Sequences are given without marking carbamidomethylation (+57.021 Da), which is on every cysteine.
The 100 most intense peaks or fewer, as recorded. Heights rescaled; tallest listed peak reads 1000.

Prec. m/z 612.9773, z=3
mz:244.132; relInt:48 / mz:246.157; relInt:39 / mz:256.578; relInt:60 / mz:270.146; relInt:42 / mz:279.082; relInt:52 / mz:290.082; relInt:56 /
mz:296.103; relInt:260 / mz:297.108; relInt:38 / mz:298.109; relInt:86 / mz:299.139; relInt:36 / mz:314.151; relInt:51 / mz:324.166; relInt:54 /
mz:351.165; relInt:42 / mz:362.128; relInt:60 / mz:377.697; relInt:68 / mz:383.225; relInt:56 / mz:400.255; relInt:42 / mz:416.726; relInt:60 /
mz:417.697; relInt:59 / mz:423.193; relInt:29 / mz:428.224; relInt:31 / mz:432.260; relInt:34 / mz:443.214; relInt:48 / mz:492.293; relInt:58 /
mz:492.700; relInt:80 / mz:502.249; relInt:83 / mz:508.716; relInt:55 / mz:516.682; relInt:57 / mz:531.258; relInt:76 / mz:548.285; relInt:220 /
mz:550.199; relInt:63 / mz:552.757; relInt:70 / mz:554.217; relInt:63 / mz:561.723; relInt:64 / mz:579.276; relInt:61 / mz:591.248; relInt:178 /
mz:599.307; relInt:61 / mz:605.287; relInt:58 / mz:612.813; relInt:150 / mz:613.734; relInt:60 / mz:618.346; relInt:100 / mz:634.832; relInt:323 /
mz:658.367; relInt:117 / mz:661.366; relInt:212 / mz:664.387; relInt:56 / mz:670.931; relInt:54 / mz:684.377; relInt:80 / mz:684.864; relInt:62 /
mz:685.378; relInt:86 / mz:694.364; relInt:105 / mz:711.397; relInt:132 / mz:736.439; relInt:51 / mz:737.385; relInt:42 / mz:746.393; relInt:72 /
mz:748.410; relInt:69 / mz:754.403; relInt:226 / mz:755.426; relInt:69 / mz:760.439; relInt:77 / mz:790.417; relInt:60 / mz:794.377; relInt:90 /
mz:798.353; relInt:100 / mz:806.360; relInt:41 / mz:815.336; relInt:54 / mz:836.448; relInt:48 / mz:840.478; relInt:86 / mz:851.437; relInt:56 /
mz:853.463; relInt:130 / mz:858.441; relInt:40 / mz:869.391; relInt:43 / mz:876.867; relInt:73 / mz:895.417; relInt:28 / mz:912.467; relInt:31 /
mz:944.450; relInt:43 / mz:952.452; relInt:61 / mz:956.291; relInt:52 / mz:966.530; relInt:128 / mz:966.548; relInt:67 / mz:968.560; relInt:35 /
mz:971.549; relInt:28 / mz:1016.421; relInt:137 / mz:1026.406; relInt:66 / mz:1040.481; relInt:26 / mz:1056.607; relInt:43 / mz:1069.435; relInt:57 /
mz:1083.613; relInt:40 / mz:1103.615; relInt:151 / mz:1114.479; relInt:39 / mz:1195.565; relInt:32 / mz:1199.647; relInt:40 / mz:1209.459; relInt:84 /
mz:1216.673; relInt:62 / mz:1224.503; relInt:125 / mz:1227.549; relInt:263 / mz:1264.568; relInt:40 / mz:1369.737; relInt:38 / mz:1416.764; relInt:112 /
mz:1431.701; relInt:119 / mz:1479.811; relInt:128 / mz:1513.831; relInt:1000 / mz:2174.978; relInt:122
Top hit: CYPAELHLVHWNAVK
Conf.: secure
Modified residues: only the fixed ones
Molecular formula: C85H125N23O21S
Calculated mass: 1835.9141 Da
Matched intensity: 29%
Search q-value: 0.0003
Protein match: Carbonic anhydrase 5B, mitochondrial (Ca5b, Q9QZA0)
Location: 149-163
Species: Mus musculus
Observed mass: 1835.910 Da
Residues the ladder does not order: C1-Y2, A4-E5, H10-K15
What each peak is: [(754.403, "y6"), (377.697, "y6^2"), (853.463, "y7"), (966.548, "y8"), (1103.615, "y9"), (1216.673, "y10"), (1416.764, "y12"), (1513.831, "y13"), (737.385, "y6-NH3"), (836.448, "y7-NH3"), (1199.647, "y10-NH3"), (748.410, "y13-H2O^2"), (296.103, "a2"), (661.366, "PAELHL internal"), (297.108, "a2 M+1")]

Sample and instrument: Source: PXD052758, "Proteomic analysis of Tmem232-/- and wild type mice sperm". Biological source: Mus musculus. Protease: trypsin. The instrument was timsTOF Pro. The peak lists were processed by MaxQuant, which moves fragments of known charge to their 1+ m/z.